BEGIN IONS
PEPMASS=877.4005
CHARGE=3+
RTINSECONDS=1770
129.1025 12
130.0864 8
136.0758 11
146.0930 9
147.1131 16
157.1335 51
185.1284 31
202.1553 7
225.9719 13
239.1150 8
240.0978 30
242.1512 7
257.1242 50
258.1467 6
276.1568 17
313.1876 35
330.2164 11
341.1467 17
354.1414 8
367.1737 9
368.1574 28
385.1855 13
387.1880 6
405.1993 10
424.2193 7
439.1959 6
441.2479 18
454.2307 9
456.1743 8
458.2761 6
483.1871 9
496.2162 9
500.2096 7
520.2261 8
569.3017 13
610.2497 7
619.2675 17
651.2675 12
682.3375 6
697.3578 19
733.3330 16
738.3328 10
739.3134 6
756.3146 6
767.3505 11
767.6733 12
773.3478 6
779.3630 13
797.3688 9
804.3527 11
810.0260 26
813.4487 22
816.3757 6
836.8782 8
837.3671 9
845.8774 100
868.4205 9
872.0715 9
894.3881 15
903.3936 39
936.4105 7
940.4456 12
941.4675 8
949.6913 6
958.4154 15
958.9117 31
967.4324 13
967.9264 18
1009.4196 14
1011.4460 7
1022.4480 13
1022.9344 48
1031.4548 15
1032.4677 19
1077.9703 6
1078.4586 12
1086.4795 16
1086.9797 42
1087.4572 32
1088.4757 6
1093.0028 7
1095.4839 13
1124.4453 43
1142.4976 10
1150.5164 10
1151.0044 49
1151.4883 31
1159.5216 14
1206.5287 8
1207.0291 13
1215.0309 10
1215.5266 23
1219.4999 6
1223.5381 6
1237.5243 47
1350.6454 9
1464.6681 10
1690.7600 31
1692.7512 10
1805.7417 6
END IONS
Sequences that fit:
- ALQQQQQDPENILDDDKMDEEK [confident]
Mods: none
Elemental formula: C107H172N30O45S
Precursor mass error: -0.6 ppm
Precursor neutral mass: 2629.180 Da
Marked peaks: y1 = 147.1131, y2 = 276.1568, y3 = 405.1993, y4 = 520.2261, y5 = 651.2675, y6 = 779.3630, y7 = 894.3881, y8 = 1009.4196, y9 = 1124.4453, y10 = 1237.5243, y10^2+ = 619.2675, y12 = 1464.6681, y14 = 1690.7600, y14^2+ = 845.8774, y15^2+ = 903.3936, y16^2+ = 967.4324, y17^2+ = 1031.4548, y18^2+ = 1095.4839, y19^2+ = 1159.5216, y19^3+ = 773.3478, y20^2+ = 1223.5381, b2 = 185.1284, b3 = 313.1876, b4 = 441.2479, b5 = 569.3017, b6 = 697.3578, b8 = 940.4456, y1-H2O = 129.1025, y1-NH3 = 130.0864, y2-H2O = 258.1467, y3-H2O = 387.1880, y10-H2O = 1219.4999, y14-H2O^2+ = 836.8782, y14-NH3^2+ = 837.3671, y16-H2O^2+ = 958.4154, y16-NH3^2+ = 958.9117, y17-H2O^2+ = 1022.4480, y17-NH3^2+ = 1022.9344, y18-H2O^2+ = 1086.4795, y18-NH3^2+ = 1086.9797, y19-H2O^2+ = 1150.5164, y19-NH3^2+ = 1151.0044, y20-NH3^2+ = 1215.0309, b4-NH3 = 424.2193, a2 = 157.1335, int LQ = 242.1512, int QQ = 257.1242, int QDP = 341.1467, int QQQ = 385.1855, int PENI = 454.2307, int DPEN = 456.1743, int QQQD = 500.2096, y16^2+ M+1 = 967.9264, y20-NH3^2+ M+1 = 1215.5266

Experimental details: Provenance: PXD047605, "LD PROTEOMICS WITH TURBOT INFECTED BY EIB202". In terms of species, the sample is from Scophthalmus maximus. The sample: material: liver lipid droplets; time: 48 hours post-injection; treatment: PBS injection (control). Cleavage enzyme: trypsin. Fragmentation was carried out by HCD, with Q Exactive HF as the instrument.